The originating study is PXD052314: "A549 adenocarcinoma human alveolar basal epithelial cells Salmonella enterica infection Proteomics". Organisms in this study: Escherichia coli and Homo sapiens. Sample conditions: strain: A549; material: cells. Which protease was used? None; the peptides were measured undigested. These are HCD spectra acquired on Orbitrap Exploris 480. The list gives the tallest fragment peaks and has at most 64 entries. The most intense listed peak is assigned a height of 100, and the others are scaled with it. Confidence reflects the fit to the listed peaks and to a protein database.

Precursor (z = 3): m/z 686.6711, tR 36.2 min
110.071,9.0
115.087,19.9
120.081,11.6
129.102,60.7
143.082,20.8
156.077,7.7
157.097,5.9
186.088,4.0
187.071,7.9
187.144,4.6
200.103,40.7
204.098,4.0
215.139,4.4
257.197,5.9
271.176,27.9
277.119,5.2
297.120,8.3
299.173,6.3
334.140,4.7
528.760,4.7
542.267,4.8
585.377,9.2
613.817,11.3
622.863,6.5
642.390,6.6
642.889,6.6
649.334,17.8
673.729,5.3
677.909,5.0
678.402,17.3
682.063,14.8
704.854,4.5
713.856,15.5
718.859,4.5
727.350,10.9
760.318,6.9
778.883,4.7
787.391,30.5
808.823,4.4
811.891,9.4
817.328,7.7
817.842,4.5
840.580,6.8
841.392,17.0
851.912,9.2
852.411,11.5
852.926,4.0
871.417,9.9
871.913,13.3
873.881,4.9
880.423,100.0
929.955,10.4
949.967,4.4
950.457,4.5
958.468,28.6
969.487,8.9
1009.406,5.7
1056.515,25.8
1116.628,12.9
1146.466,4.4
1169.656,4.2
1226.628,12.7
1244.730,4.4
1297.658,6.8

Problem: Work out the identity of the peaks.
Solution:
ion	m/z
y1 +H	156.08
y4 +TRE	542.27
y6 +GQ	727.35
y7 +N	841.39
y8 +K	969.49
y9 +S	1056.52
y9^2+	528.76
y11 +GI	1226.63
y11^2+	613.82
y12 +A	1297.66
y12^2+	649.33
y13^2+ +E	713.86
y14^2+ +F	787.39
y15^2+ +E	851.91
y16^2+ +G	880.42
y17^2+ +V	929.96
y18^2+ +G	958.47
b2 +AA	143.08
b3 +G	200.10
b4 +V	299.17
y13-H2O^2+	704.85
y14-NH3^2+	778.88
y16-H2O^2+	871.42
y16-NH3^2+	871.91
a2	115.09
a4	271.18
int GV-CO	129.10
int GV	157.10
int GQ	186.09
int GE	187.07
int EF	277.12
int GEF	334.14
imm. H	110.07
imm. F	120.08
y15^2+ iso1	852.41

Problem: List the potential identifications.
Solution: AAGVGEFEAGISKNGQTREH
Probability: 0.99

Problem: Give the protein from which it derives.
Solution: Elongation factor 1-alpha 1 (EEF1A1, P68104, Homo sapiens), residues 117 to 136; it is shared, with other genes numbering 2.

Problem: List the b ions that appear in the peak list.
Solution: b2, b3 and b4.